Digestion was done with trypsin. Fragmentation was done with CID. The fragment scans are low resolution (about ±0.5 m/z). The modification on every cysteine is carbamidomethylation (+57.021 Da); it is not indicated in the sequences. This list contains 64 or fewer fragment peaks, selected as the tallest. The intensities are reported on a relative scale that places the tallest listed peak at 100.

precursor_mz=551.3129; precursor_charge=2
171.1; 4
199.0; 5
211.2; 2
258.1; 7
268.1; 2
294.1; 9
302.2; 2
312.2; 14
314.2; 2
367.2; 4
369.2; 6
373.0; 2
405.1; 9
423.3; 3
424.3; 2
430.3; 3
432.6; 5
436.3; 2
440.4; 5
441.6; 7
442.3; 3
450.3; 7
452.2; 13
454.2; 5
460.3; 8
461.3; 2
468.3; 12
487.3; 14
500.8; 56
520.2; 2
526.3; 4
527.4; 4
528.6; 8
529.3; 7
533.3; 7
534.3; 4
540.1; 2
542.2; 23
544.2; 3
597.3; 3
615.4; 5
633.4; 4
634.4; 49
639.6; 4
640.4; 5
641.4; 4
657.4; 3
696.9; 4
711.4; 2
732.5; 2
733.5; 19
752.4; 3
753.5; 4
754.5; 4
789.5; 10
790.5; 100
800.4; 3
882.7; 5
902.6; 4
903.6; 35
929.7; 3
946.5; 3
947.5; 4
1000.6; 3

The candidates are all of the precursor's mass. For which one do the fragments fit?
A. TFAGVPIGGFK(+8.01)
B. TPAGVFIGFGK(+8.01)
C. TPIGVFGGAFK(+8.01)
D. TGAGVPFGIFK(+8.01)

C: TPIGVFGGAFK(+8.01).

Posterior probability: 99%
Fragment ions: 171.1 [a2]; 199.0 [b2]; 294.1 [b3-H2O]; 302.2 [y2]; 312.2 [b3]; 367.2 [y7++]; 369.2 [b4]; 430.3 [y4]; 440.4 [a5]; 450.3 [b5-H2O]; 452.2 [y9++]; 468.3 [b5]; 487.3 [y5]; 500.8 [y10++]; 542.2 [p-H2O++]; 597.3 [b6-H2O]; 615.4 [b6]; 634.4 [y6]; 711.4 [b8-H2O]; 733.5 [y7]; 790.5 [y8]; 800.4 [b9]; 903.6 [y9]; 947.5 [b10]; 1000.6 [y10]